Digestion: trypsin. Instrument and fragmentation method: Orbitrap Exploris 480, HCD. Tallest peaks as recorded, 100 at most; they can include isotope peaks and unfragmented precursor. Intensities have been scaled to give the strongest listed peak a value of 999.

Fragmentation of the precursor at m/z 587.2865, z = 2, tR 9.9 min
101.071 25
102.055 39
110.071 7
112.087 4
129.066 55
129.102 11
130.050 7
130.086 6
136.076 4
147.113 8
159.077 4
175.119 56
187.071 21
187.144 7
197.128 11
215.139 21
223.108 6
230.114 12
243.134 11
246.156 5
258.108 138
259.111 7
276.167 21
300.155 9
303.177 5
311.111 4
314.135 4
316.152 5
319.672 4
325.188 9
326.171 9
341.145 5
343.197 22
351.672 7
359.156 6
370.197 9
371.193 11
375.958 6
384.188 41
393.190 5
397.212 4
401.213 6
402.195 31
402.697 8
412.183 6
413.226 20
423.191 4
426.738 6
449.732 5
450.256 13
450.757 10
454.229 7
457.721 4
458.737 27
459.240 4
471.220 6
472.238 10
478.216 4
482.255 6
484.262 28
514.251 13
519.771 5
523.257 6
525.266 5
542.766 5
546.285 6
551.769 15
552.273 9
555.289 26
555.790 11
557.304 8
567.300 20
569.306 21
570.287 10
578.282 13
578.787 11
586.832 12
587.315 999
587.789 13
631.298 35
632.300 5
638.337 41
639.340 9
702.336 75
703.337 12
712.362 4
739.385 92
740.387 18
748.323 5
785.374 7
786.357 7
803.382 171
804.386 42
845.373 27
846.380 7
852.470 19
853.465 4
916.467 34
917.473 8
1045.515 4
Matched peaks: 175.12: y1 +R, 276.17: y2 +T, 413.23: y3 +H, 484.26: y4 +A, 631.30: y5 +M(+15.99), 316.15: y5++, 702.34: y6 +A, 351.67: y6++, 803.38: y7 +T, 402.20: y7++, 916.47: y8 +I, 458.74: y8++, 1045.52: y9 +E, 523.26: y9++, 551.77: y10++ +G, 129.07: b2 +AG, 258.11: b3 +E, 371.19: b4 +I, 472.24: b5 +T, 567.30: y5-CH4SO, 638.34: y6-CH4SO, 319.67: y6-CH4SO++, 739.39: y7-CH4SO, 785.37: y7-H2O, 786.36: y7-NH3, 370.20: y7-CH4SO++, 393.19: y7-H2O++, 852.47: y8-CH4SO, 426.74: y8-CH4SO++, 449.73: y8-H2O++, 514.25: y9-H2O++, 519.77: y10-CH4SO++, 542.77: y10-H2O++, 454.23: b5-H2O, 525.27: b6-H2O, 101.07: a2, 230.11: a3, 343.20: a4, 555.29: p-CH4SO++, 578.28: p-H2O++, 159.08: internal GE-CO, 187.07: internal GE, 187.14: internal IT-CO, 197.13: internal IT-H2O, 215.14: internal IT, 243.13: internal EI, 300.16: internal GEI, 102.06: immonium E, 110.07: immonium H, 112.09: immonium R-NH3, 259.11: b3 isotope, 402.70: y7++ isotope, 459.24: y8++ isotope, 552.27: y10++ isotope, 555.79: p-CH4SO++ isotope, 578.79: p-H2O++ isotope, 632.30: y5 isotope, 639.34: y6-CH4SO isotope, 703.34: y6 isotope, 740.39: y7-CH4SO isotope, 804.39: y7 isotope, 917.47: y8 isotope
ID: AGEITAM(+15.99)AHTR
Assignment confidence: 0.99
Runners-up: -
Elemental formula: C47H80N16O17S
Mass error: -2.0 ppm
Precursor neutral mass: 1172.558 Da